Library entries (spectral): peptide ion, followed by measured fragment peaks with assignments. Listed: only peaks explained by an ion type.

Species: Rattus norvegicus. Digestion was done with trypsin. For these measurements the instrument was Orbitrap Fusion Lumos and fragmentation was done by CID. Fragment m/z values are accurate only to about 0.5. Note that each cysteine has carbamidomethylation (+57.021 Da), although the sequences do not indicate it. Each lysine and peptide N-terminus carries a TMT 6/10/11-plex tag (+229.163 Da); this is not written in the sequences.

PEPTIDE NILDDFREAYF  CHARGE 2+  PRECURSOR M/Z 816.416
(344.3 m/z, 67) b1
(429.2 m/z, 60) a2
(457.2 m/z, 109) b2
(570.4 m/z, 97) b3
(685.4 m/z, 512) b4 or y5
(734.2 m/z, 336) b10^2+
(800.4 m/z, 1000) b5
(832.4 m/z, 959) y6
(930.3 m/z, 120) y7-NH3
(947.4 m/z, 344) y7
(1062.5 m/z, 62) y8
(1175.6 m/z, 67) y9
Match confidence: almost certain, 99%

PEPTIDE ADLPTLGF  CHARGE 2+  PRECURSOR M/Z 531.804
(166.1 m/z, 136) y1
(223.1 m/z, 365) y2
(336.2 m/z, 251) y3
(416.2 m/z, 187) b2
(522.8 m/z, 764) parent-H2O^2+
(709.4 m/z, 68) b5-H2O
(727.5 m/z, 407) b5
(840.5 m/z, 1000) b6
(841.4 m/z, 55) b6 M+1
(897.5 m/z, 578) b7
Match confidence: almost certain, 99%